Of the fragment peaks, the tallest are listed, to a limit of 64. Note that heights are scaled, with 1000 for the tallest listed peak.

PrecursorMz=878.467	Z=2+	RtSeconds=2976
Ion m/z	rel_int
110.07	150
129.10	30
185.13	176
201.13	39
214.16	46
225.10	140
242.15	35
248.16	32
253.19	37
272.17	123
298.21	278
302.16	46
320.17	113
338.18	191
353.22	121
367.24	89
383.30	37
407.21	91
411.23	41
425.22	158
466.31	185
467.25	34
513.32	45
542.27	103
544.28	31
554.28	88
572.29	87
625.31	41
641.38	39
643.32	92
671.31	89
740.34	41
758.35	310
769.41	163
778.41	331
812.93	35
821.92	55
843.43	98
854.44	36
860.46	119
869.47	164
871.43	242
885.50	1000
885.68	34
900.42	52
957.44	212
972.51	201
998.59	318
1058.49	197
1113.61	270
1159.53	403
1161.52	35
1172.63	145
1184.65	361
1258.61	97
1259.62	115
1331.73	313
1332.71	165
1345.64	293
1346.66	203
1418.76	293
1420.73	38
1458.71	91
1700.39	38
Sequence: LSHSFADIPFQAGLPR - very high, 99%
Modifications: none
Elemental formula: C81H122N22O22
Theoretical neutral mass: 1754.9104 Da
Intensity explained: 57%
From protein: Protein DBF4 homolog B (DBF4B, Q8NFT6)
Location: 340-355
Species: Homo sapiens
Observed mass: 1754.919 Da
Order taken from the database: P9-F10, A12-L14, P15-R16
Ions assigned: 885.50 y8, 1184.65 y11, 778.41 y14++, 998.59 y9, 1331.73 y12, 758.35 b7, 1418.76 y13, 1113.61 y10, 871.43 b8, 338.18 b3, 869.47 prec-H2O++, 769.41 y14-H2O++, 425.22 b4, 110.07 immonium H, 225.10 internal SH, 272.17 y2, 320.17 b3-H2O, 643.32 b6, 407.21 b4-H2O, 554.28 b5-H2O, 572.29 b5, 821.92 y15++, 513.32 y5, 740.34 b7-H2O, 625.31 b6-H2O, 201.13 b2, 641.38 y6, 812.93 y15-H2O++, 242.15 internal AGL

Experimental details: The origin of the sample is Homo sapiens. Fragmentation type: HCD.